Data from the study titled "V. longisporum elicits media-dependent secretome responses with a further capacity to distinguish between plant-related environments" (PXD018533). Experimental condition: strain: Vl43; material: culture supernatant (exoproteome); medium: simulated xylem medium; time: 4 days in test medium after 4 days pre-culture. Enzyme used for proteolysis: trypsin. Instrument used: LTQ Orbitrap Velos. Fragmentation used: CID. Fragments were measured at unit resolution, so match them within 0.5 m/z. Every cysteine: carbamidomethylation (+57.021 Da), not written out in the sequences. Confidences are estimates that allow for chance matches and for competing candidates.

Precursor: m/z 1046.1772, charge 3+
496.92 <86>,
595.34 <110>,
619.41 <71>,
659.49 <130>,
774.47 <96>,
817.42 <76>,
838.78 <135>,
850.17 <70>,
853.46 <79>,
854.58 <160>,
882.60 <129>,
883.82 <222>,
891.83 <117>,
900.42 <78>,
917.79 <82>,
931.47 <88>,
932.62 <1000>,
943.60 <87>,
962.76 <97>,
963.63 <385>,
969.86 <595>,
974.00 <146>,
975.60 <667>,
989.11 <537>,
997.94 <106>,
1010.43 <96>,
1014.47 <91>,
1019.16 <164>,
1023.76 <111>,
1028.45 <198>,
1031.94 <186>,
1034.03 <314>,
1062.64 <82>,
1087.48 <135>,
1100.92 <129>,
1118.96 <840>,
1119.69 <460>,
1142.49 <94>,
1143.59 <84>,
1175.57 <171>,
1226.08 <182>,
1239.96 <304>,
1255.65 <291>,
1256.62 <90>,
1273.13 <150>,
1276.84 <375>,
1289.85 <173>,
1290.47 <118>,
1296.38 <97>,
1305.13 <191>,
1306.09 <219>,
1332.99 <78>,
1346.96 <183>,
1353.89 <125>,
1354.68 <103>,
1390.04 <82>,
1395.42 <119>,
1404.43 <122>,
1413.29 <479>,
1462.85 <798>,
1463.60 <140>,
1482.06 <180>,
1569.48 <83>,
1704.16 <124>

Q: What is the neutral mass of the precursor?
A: (m/z − 1.00728) × 3 = 3135.510 Da.

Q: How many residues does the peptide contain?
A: Residues: 28.

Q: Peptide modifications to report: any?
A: Yes, the peptide is modified: oxidation on M11.

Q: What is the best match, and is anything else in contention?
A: VIVDTGTTLLM[Oxidation]LPDEHVDAYYDQVEGAR (confidence 0.99)

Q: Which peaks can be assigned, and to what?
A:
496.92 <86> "none",
595.34 <110> "none",
619.41 <71> "none",
659.49 <130> "y6",
774.47 <96> "y7",
817.42 <76> "y14-H2O^2",
838.78 <135> "none",
850.17 <70> "none",
853.46 <79> "none",
854.58 <160> "none",
882.60 <129> "b9-H2O",
883.82 <222> "y15^2",
891.83 <117> "none",
900.42 <78> "b9",
917.79 <82> "none",
931.47 <88> "none",
932.62 <1000> "y16^2",
943.60 <87> "none",
962.76 <97> "none",
963.63 <385> "none",
969.86 <595> "none",
974.00 <146> "none",
975.60 <667> "y26^3",
989.11 <537> "y17^2",
997.94 <106> "none",
1010.43 <96> "none",
1014.47 <91> "none",
1019.16 <164> "b19^2",
1023.76 <111> "none",
1028.45 <198> "none",
1031.94 <186> "none",
1034.03 <314> "none",
1062.64 <82> "y18^2",
1087.48 <135> "none",
1100.92 <129> "b20^2",
1118.96 <840> "y19^2",
1119.69 <460> "none",
1142.49 <94> "none",
1143.59 <84> "none",
1175.57 <171> "y20^2",
1226.08 <182> "y21^2",
1239.96 <304> "b22^2",
1255.65 <291> "b12-H2O",
1256.62 <90> "b12-H2O+i",
1273.13 <150> "none",
1276.84 <375> "y22^2",
1289.85 <173> "none",
1290.47 <118> "none",
1296.38 <97> "none",
1305.13 <191> "y23^2",
1306.09 <219> "none",
1332.99 <78> "none",
1346.96 <183> "none",
1353.89 <125> "none",
1354.68 <103> "none",
1390.04 <82> "none",
1395.42 <119> "none",
1404.43 <122> "none",
1413.29 <479> "y25^2",
1462.85 <798> "y26^2",
1463.60 <140> "none",
1482.06 <180> "b27^2",
1569.48 <83> "none",
1704.16 <124> "none"

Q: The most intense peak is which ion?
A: m/z 932.62 represents y16^2, namely the last 16 residues (PDEHVDAYYDQVEGAR), charge 2+.

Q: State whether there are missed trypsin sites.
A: Count: 0.

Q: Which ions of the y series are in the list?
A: y6, y7, y15, y16, y17, y18, y19, y20, y21, y22, y23, y25 and y26.

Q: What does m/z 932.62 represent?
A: The peak at m/z 932.62 belongs to y16^2, i.e. the last 16 residues (PDEHVDAYYDQVEGAR), charge 2+.